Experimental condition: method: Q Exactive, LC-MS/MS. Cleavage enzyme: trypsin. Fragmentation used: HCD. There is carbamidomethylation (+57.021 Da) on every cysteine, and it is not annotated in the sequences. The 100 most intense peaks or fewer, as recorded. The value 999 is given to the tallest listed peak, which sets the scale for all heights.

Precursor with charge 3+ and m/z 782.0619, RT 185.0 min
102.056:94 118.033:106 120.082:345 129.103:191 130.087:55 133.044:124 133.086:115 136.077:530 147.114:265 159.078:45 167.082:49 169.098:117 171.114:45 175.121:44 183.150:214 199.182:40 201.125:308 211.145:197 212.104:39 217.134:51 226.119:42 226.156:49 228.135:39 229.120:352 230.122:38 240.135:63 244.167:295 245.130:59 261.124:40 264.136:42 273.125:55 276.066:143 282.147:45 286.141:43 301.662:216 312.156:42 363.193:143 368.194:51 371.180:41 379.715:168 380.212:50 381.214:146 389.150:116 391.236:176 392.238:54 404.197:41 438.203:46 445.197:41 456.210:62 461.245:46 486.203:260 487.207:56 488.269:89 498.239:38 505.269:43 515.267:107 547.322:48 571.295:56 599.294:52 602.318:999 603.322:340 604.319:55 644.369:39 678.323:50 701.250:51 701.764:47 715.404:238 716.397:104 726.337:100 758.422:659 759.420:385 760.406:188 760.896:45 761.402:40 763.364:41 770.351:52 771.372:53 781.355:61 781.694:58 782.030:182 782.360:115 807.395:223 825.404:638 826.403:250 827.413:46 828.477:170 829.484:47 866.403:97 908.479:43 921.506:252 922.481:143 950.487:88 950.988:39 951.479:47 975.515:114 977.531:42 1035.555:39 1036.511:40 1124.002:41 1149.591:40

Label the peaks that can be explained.
- y7, 758.422
- b8, 825.404
- imm Y, 136.077
- y7 isotope, 759.420
- b2, 229.120
- imm F, 120.082
- a2, 201.125
- y2, 244.167
- y1, 147.114
- PICD internal, 486.203
- b8 isotope, 826.403
- b8-18, 807.395
- y1-18, 129.103
- y3, 391.236
- y7^2, 379.715
- PPSV internal, 381.214
- imm C(cam), 133.044
- ICD internal, 389.150
- PNGVF internal, 515.267
- b7, 726.337
- y17^2, 950.487
- PICD internal isotope, 487.207
- y1-17, 130.087
- y3 isotope, 392.238
- PNGV internal, 368.194
- y2-18, 226.156
- y5, 547.322
- b8 2nd isotope, 827.413
- y8^2, 461.245
- PPS internal, 282.147
- PPS-18 internal, 264.136
- b3-18, 312.156
- b4, 445.197
- y10, 1149.591
- b10, 1035.555
- y17^2 isotope, 950.988
- b2 isotope, 230.122

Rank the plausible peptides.
* VQ[+0.9840]TDPPSVPICDLYPNGVFPK 0.99

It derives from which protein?
Methionine aminopeptidase 2 (METAP2, P50579), residues 111 to 131.

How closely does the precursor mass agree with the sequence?
Error +7.8 ppm vs. calculated m/z 782.0558.